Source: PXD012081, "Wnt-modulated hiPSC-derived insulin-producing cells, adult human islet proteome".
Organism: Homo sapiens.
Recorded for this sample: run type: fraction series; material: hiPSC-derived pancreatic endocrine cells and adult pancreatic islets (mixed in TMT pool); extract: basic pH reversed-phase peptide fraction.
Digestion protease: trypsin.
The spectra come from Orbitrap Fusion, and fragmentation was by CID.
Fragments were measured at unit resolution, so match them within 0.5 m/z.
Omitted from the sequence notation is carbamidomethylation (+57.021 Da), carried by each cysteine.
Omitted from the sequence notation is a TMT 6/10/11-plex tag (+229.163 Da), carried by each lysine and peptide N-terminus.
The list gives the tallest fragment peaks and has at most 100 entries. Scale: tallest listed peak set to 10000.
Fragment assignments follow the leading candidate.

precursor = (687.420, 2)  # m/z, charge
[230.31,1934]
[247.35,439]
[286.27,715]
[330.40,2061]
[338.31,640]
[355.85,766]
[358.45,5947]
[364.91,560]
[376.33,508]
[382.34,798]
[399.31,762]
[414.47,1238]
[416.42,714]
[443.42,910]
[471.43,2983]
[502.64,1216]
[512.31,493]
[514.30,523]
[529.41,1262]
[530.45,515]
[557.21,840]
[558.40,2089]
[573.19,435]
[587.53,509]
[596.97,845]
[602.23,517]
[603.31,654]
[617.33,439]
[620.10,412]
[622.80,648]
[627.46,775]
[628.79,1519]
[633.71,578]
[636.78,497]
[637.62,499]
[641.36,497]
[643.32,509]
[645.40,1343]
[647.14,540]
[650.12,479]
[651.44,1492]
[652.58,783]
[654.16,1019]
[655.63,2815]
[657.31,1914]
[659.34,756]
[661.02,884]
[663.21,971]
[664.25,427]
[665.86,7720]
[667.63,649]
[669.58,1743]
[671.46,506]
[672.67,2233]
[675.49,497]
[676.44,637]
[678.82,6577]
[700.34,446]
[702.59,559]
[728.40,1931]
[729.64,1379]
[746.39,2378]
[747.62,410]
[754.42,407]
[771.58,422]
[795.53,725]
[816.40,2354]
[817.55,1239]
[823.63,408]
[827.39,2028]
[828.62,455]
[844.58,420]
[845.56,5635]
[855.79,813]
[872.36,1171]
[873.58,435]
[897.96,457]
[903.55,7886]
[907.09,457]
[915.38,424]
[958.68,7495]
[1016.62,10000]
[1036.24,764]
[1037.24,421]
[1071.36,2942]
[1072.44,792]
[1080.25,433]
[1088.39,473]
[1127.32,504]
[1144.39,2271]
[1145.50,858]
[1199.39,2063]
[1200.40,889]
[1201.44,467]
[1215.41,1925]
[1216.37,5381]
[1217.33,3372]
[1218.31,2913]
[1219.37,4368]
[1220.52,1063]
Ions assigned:
286.27 y2-NH3
330.40 a1
358.45 b1
399.31 y3-NH3
416.42 y3
443.42 a2
471.43 b2
512.31 y4-NH3
529.41 y4
558.40 b3
617.33 a4
627.46 b4-H2O
645.40 b4
678.82 prec-H2O^2
728.40 b5-H2O
746.39 b5
816.40 y7
817.55 y7 iso1
827.39 b6-H2O
845.56 b6
903.55 y8
958.68 b7
1016.62 y9
Best match: QLSSTVLLQR (secure)
Monoisotopic mass: 1372.8241 Da
Matched intensity: 44%
Bond coverage: 7 of 9
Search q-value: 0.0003
Species: Homo sapiens
Order not fixed by the main ion series: L8-R10